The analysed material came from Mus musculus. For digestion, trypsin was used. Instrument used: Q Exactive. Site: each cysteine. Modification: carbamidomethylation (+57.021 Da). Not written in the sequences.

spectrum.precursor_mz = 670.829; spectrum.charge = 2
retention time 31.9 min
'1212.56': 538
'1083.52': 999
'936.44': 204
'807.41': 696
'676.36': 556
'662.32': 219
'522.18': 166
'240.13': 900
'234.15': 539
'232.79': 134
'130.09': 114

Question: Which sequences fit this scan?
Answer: KEFEMSNLQSK (very high, 99%)

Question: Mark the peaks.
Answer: 130.09 y1-NH3, 234.15 y2, 240.13 b2-H2O, 662.32 parent-NH3++, 676.36 y6, 807.41 y7, 936.44 y8, 1083.52 y9, 1212.56 y10